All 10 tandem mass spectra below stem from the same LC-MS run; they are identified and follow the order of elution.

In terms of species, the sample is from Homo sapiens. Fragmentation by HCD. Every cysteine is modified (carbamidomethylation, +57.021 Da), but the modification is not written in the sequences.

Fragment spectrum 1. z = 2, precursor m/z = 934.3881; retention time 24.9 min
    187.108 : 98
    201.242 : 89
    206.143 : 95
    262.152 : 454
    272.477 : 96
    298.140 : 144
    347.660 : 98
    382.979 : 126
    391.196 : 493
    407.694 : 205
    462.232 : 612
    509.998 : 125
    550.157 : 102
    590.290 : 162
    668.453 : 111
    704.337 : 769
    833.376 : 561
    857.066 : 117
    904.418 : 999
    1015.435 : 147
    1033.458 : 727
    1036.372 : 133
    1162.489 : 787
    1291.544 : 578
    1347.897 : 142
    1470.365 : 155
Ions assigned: 262.152: y2; 391.196: y3; 462.232: y4; 590.290: y5; 704.337: y6; 833.376: y7; 904.418: y8; 1033.458: y9; 1291.544: y11; 187.108: b2; 298.140: b3-H2O
Best candidate: VSENM(+15.99)EEEAENQAESR, probability 0.99

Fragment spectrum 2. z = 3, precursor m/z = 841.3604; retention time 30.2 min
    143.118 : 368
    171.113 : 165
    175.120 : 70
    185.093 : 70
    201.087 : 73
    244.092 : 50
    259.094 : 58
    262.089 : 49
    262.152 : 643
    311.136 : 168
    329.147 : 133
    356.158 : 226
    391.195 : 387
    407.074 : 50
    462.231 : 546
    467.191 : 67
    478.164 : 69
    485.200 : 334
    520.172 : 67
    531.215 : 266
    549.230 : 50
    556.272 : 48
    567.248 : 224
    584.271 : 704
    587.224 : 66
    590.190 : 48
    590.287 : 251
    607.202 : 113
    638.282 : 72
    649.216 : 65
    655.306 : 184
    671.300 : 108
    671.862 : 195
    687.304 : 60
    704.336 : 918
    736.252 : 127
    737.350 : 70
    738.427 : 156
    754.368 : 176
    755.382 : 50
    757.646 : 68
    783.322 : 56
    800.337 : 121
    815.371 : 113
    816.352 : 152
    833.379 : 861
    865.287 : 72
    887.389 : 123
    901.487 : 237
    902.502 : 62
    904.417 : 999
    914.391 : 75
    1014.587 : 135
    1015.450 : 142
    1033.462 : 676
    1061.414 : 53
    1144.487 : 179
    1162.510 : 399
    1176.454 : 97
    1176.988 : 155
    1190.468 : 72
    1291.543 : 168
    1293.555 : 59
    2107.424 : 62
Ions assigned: 175.120: y1; 262.152: y2; 391.195: y3; 462.231: y4; 590.287: y5; 704.336: y6; 833.379: y7; 904.417: y8; 1033.462: y9; 1162.510: y10; 1291.543: y11; 171.113: b2; 655.306: b7; 687.304: y6-NH3; 815.371: y7-H2O; 816.352: y7-NH3; 887.389: y8-NH3; 1015.450: y9-H2O; 1144.487: y10-H2O; 638.282: b7-NH3; 737.350: b8-NH3; 143.118: a2; 185.093: internal-PS; 201.087: internal-EA; 244.092: internal-NE; 259.094: internal-EE; 262.089: internal-NM(+15.99); 311.136: internal-QAE-H2O; 329.147: internal-QAE; 356.158: internal-PSGN; 478.164: internal-SENM(+15.99); 485.200: internal-PSGNE; 520.172: internal-ENM(+15.99)E; 584.271: internal-PSGNEV
Best candidate: AVPSGNEVSENM(+15.99)EEEAENQAESR, probability 0.99

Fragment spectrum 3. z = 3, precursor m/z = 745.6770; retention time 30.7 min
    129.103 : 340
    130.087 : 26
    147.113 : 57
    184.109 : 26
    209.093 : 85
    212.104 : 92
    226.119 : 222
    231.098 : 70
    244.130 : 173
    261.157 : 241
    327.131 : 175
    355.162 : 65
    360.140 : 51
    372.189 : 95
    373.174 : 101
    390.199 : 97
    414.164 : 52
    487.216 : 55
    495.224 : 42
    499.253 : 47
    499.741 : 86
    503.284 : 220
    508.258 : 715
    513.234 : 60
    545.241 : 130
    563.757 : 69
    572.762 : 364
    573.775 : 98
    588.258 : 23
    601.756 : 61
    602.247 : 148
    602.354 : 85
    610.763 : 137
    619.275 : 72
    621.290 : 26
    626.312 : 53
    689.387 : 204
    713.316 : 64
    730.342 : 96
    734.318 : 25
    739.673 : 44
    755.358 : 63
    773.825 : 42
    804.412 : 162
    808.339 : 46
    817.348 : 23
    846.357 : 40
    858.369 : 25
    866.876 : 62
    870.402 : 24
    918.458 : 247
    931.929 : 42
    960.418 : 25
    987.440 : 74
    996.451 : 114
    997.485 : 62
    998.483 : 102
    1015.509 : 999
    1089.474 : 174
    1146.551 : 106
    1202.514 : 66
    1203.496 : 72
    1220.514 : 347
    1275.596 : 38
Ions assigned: 147.113: y1; 261.157: y2; 390.199: y3; 503.284: y4; 602.354: y5; 689.387: y6; 804.412: y7; 918.458: y8; 1015.509: y9; 508.258: y9(2+); 1146.551: y10; 573.775: y10(2+); 1275.596: y11; 931.929: y16(2+); 996.451: y17(2+); 244.130: b2; 373.174: b3; 487.216: b4; 602.247: b5; 730.342: b6; 1089.474: b9; 545.241: b9(2+); 1220.514: b10; 610.763: b10(2+); 773.825: b13(2+); 866.876: b15(2+); 129.103: y1-H2O; 130.087: y1-NH3; 372.189: y3-H2O; 998.483: y9-NH3; 499.253: y9-H2O(2+); 499.741: y9-NH3(2+); 987.440: y17-H2O(2+); 226.119: b2-H2O; 355.162: b3-H2O; 713.316: b6-NH3; 1202.514: b10-H2O; 1203.496: b10-NH3; 601.756: b10-H2O(2+); 808.339: b14-H2O(2+); 858.369: b15-NH3(2+); 739.673: prec-H2O(3+); 184.109: internal-PN-CO; 212.104: internal-PN; 231.098: internal-TE; 327.131: internal-PND; 360.140: internal-TEE; 414.164: internal-PNDS; 513.234: internal-PNDSV
Best candidate: DKENDKTEEMPNDSVLENK, probability 0.99

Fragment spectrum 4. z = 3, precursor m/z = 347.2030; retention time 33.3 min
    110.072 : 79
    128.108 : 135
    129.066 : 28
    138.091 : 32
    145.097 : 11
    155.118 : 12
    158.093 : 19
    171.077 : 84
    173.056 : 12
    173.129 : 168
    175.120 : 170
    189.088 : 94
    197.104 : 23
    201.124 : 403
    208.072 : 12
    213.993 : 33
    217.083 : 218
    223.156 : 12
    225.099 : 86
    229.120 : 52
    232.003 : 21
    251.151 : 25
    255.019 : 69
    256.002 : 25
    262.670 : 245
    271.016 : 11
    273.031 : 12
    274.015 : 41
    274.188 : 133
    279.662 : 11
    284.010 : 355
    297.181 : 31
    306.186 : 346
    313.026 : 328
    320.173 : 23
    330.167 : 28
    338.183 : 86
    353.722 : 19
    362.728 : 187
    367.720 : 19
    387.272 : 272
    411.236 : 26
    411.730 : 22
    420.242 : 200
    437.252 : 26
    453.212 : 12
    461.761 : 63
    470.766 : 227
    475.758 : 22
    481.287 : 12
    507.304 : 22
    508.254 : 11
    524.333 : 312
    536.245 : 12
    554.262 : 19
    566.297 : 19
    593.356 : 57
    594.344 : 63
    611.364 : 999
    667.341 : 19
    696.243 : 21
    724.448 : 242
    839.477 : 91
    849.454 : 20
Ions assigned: 175.120: y1; 274.188: y2; 387.272: y3; 524.333: y4; 262.670: y4(2+); 611.364: y5; 306.186: y5(2+); 724.448: y6; 362.728: y6(2+); 839.477: y7; 420.242: y7(2+); 470.766: y8(2+); 201.124: b2; 158.093: y1-NH3; 507.304: y4-NH3; 593.356: y5-H2O; 594.344: y5-NH3; 297.181: y5-H2O(2+); 353.722: y6-H2O(2+); 411.236: y7-H2O(2+); 411.730: y7-NH3(2+); 461.761: y8-H2O(2+); 173.129: a2; 189.088: internal-TD-CO; 197.104: internal-SH-CO; 217.083: internal-TD; 223.156: internal-HL-CO; 225.099: internal-SH; 229.120: internal-DI; 251.151: internal-HL; 320.173: internal-ISH-H2O; 330.167: internal-TDI; 338.183: internal-ISH; 437.252: internal-SHLV; 453.212: internal-DISH; 110.072: imm(H)
Best candidate: VTDISHLVR, probability 0.99

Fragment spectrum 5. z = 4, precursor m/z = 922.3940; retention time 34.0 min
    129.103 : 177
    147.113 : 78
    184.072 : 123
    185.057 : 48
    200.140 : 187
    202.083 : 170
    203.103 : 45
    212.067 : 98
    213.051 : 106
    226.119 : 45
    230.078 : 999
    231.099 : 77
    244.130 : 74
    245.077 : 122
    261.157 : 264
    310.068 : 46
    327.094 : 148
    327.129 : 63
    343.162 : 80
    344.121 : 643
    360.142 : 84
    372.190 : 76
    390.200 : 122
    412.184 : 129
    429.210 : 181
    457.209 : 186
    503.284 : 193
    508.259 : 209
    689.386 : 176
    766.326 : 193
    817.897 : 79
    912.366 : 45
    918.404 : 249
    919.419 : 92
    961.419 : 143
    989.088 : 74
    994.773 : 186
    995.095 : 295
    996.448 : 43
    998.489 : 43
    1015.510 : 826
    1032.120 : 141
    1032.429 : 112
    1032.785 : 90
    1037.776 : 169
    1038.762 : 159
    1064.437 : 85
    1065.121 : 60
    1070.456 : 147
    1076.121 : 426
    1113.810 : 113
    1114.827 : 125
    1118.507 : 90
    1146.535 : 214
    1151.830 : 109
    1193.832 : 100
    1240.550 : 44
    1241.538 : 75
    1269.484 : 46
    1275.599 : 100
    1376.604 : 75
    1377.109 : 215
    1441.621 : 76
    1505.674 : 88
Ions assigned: 147.113: y1; 261.157: y2; 390.200: y3; 503.284: y4; 689.386: y6; 1015.510: y9; 508.259: y9(2+); 1146.535: y10; 1275.599: y11; 1505.674: y13; 1118.507: y19(2+); 1240.550: y21(2+); 1377.109: y24(2+); 918.404: y24(3+); 1441.621: y25(2+); 961.419: y25(3+); 995.095: y26(3+); 912.366: b16(2+); 129.103: y1-H2O; 244.130: y2-NH3; 372.190: y3-H2O; 998.489: y9-NH3; 327.129: internal-PND; 360.142: internal-EET
Best candidate: MKEGEETEGSEEDDKEN(+0.98)DKTEEMPNDSVLENK, probability 0.85

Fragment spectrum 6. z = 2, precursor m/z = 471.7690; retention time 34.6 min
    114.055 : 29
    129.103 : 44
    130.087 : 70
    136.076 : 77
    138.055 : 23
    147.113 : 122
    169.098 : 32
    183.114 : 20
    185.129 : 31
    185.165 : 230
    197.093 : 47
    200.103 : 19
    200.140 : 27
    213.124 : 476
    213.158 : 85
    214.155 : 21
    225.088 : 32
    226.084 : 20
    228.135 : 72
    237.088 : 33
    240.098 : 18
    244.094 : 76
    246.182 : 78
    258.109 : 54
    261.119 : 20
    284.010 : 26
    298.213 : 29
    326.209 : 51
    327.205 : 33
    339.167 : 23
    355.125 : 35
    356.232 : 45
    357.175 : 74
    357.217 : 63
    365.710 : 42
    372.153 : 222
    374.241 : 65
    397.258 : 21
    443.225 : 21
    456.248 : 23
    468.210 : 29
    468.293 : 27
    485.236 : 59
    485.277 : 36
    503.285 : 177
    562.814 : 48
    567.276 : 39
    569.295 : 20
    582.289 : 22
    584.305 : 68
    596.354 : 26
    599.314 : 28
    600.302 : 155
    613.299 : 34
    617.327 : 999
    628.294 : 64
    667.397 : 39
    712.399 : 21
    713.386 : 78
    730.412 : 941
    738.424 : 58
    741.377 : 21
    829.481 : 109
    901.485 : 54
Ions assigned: 147.113: y1; 246.182: y2; 374.241: y3; 503.285: y4; 617.327: y5; 730.412: y6; 365.710: y6(2+); 829.481: y7; 114.055: b1; 213.124: b2; 326.209: b3; 569.295: b5; 129.103: y1-H2O; 130.087: y1-NH3; 356.232: y3-H2O; 357.217: y3-NH3; 485.277: y4-H2O; 599.314: y5-H2O; 600.302: y5-NH3; 712.399: y6-H2O; 713.386: y6-NH3; 185.129: a2; 298.213: a3; 200.140: internal-LN-CO; 226.084: internal-NE-H2O; 228.135: internal-LN; 240.098: internal-EQ-H2O; 244.094: internal-NE; 258.109: internal-EQ; 327.205: internal-VLN; 339.167: internal-LNE-H2O; 357.175: internal-LNE; 372.153: internal-NEQ; 456.248: internal-VLNE; 485.236: internal-LNEQ
Best candidate: (+42.01)-AVLNEQVK, probability 0.99

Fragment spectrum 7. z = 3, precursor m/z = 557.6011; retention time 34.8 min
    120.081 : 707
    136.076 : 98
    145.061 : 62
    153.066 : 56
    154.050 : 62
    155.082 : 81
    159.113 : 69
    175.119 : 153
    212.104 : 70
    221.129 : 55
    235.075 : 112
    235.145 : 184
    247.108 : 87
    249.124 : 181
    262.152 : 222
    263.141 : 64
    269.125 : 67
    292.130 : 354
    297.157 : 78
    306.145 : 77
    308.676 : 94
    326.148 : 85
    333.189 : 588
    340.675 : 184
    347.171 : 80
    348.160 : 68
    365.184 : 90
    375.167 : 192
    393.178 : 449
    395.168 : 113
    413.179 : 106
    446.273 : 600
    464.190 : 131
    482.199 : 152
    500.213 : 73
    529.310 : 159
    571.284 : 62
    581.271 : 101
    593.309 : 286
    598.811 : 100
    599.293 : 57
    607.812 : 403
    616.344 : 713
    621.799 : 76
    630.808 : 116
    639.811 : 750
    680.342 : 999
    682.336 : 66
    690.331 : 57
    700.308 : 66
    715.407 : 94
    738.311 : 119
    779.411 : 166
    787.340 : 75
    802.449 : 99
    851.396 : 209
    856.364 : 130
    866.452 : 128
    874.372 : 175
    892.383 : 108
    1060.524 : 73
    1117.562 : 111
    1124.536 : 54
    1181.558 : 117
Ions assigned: 175.119: y1; 262.152: y2; 333.189: y3; 446.273: y4; 593.309: y5; 297.157: y5(2+); 680.342: y6; 340.675: y6(2+); 779.411: y7; 1124.536: y12; 1181.558: y13; 639.811: y14(2+); 690.331: y15(2+); 145.061: b2; 292.130: b3; 393.178: b4; 892.383: b11; 529.310: y5-CH4SO; 616.344: y6-CH4SO; 308.676: y6-CH4SO(2+); 715.407: y7-CH4SO; 802.449: y8-CH4SO; 1117.562: y13-CH4SO; 607.812: y14-CH4SO(2+); 630.808: y14-H2O(2+); 375.167: b4-H2O; 700.308: b9-H2O; 787.340: b10-H2O; 874.372: b11-H2O; 365.184: a4; 155.082: internal-PG; 212.104: internal-PGG; 221.129: internal-FT-CO; 235.075: internal-SM(+15.99); 249.124: internal-FT; 269.125: internal-PGGG; 306.145: internal-GFT; 326.148: internal-PGGGG; 348.160: internal-SM(+15.99)I; 413.179: internal-PGGGGS; 120.081: imm(F)
Best candidate: SGFTPGGGGSSVSM(+15.99)IASR, probability 0.99

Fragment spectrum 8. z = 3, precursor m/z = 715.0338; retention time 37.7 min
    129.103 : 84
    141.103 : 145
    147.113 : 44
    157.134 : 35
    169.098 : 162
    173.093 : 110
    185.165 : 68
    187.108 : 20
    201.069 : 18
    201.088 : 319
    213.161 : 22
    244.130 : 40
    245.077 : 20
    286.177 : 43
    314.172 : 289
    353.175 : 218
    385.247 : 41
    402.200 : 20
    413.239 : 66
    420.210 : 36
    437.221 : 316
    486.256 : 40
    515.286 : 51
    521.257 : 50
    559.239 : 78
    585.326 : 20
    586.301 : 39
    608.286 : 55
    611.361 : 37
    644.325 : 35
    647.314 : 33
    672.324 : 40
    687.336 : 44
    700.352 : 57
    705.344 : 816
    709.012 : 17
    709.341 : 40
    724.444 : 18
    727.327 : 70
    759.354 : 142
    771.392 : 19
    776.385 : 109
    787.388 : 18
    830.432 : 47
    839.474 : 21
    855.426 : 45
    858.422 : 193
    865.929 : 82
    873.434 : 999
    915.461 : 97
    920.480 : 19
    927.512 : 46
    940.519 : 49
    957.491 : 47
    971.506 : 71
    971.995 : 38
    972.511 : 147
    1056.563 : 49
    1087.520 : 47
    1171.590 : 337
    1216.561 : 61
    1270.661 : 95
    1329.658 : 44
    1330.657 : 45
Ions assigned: 147.113: y1; 420.210: y4; 521.257: y5; 608.286: y6; 705.344: y7; 353.175: y7(2+); 776.385: y8; 873.434: y9; 437.221: y9(2+); 972.511: y10; 1087.520: y11; 1216.561: y12; 1329.658: y13; 865.929: y17(2+); 915.461: y18(2+); 971.995: y19(2+); 201.088: b2; 314.172: b3; 413.239: b4; 927.512: b9; 1056.563: b10; 1171.590: b11; 586.301: b11(2+); 1270.661: b12; 129.103: y1-H2O; 244.130: y2-H2O; 402.200: y4-H2O; 687.336: y7-H2O; 759.354: y8-NH3; 855.426: y9-H2O; 173.093: a2; 286.177: a3; 385.247: a4; 141.103: internal-PA-CO; 169.098: internal-PA; 185.165: internal-LV-CO; 187.108: internal-VS; 213.161: internal-LV; 245.077: internal-ED; 486.256: internal-DKIE; 559.239: internal-PSTSAD; 1330.657: y13 isotope
Best candidate: AELVSADKIEDVPAPSTSADK, probability 0.99

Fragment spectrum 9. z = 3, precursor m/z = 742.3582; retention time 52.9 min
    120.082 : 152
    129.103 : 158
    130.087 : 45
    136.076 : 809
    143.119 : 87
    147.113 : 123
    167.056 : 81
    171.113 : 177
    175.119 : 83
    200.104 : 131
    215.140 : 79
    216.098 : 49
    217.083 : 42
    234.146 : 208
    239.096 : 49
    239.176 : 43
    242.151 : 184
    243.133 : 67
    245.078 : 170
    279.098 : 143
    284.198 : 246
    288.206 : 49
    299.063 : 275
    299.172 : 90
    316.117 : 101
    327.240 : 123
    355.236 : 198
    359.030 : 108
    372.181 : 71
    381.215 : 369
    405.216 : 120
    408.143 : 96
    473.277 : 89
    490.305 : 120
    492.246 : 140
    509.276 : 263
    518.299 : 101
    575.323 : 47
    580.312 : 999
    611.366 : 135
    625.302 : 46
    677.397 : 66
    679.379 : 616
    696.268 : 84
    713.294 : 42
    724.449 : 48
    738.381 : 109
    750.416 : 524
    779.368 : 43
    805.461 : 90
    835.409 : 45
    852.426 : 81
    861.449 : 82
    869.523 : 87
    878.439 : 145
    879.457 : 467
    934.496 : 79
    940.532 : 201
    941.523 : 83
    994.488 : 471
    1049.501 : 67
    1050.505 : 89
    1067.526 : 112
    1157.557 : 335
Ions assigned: 147.113: y1; 234.146: y2; 381.215: y3; 509.276: y4; 580.312: y5; 679.379: y6; 750.416: y7; 879.457: y8; 994.488: y9; 1157.557: y10; 171.113: b2; 284.198: b3; 355.236: b4; 518.299: b5; 575.323: b6; 738.381: b7; 852.426: b8; 1067.526: b10; 129.103: y1-H2O; 130.087: y1-NH3; 492.246: y4-NH3; 861.449: y8-H2O; 835.409: b8-NH3; 1049.501: b10-H2O; 143.119: a2; 327.240: a4; 490.305: a5; 200.104: internal-AQ; 216.098: internal-SQ; 217.083: internal-DE-CO; 242.151: internal-GLA; 245.078: internal-DE; 279.098: internal-YD; 299.172: internal-VAQ; 316.117: internal-DEA; 405.216: internal-GLAY; 408.143: internal-YDE; 120.082: imm(F); 136.076: imm(Y); 1050.505: b10-H2O isotope
Best candidate: LGLAYGYNSQYDEAVAQFSK selected as M+1, probability 0.90

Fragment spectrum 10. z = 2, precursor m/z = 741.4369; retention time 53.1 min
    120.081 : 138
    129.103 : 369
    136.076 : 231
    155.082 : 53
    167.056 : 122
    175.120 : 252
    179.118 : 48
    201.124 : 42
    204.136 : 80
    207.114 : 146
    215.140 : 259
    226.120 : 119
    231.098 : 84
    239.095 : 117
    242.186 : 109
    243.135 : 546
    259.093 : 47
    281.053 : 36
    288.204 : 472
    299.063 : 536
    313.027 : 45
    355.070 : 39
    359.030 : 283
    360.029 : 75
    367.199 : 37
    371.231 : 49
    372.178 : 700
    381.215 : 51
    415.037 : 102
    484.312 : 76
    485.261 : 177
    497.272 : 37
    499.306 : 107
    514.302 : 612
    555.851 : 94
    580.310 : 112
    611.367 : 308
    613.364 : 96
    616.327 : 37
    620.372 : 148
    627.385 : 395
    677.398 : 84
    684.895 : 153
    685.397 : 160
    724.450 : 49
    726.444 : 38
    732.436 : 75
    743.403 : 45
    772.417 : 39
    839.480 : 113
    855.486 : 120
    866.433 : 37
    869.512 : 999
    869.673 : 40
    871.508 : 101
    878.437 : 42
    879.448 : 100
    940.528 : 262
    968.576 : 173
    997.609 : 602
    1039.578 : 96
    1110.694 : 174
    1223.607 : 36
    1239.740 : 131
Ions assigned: 175.120: y1; 288.204: y2; 514.302: y4; 627.385: y5; 869.512: y7; 997.609: y8; 499.306: y8(2+); 1110.694: y9; 555.851: y9(2+); 1239.740: y10; 620.372: y10(2+); 684.895: y11(2+); 243.135: b2; 372.178: b3; 485.261: b4; 613.364: b5; 855.486: b7; 968.576: b8; 497.272: y4-NH3; 611.367: y10-H2O(2+); 215.140: a2; 732.436: prec-H2O(2+); 231.098: internal-EE-CO; 242.186: internal-LK; 259.093: internal-EE; 371.231: internal-ELK; 484.312: internal-LKEL; 685.397: y11(2+) isotope
Best candidate: IEELKELLPEIR, probability 0.99